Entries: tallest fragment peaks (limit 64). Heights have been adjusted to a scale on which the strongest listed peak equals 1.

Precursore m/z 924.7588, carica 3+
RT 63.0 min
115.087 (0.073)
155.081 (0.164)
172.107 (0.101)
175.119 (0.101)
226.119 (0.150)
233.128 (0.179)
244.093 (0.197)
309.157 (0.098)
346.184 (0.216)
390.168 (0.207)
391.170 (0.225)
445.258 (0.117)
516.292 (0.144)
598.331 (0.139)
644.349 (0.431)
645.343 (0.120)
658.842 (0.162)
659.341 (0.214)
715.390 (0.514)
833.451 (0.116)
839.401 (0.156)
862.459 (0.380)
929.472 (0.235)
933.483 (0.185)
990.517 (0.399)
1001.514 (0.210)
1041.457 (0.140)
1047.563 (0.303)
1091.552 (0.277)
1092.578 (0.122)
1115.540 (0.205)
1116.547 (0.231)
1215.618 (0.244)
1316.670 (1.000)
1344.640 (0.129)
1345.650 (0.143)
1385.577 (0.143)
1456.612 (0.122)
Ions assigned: GP internal (155.081); y1 (175.119); PQ internal (226.119); GEG internal (244.093); y4 (346.184); y5 (445.258); y6 (516.292); y8 (644.349); y16^2+ (658.842); y16^2+ isotope (659.341); y9 (715.390); y10 (862.459); y11 (933.483); y12 (990.517); y13 (1091.552); y16 (1316.670); b15 (1385.577); b16 (1456.612)
Peptide call: MSEETGGAGPGEGPQAPGATGAFAGAAVGGGR
Estimated confidence: probable
Mods: none; Elemental formula: C114H178N36O43S; Calculated mass: 2771.2569 Da; Mass error: -0.8 ppm; Bond coverage: 12 of 31; Source protein: Uncharacterized protein (TGME49_203980, S8GE08); Location: 346-377; Taxon: Toxoplasma gondii; Neutral mass: 2771.255 Da; Residues the ladder does not order: M1-Q15, P17-A19, G25-A26

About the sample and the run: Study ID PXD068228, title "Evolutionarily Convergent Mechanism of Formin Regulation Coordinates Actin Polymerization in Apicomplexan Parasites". In terms of species, the sample is from Toxoplasma gondii ME49. Experimental condition: strain: ME49; extract: in-gel tryptic digest. Digest: trypsin. The instrument was Orbitrap Eclipse.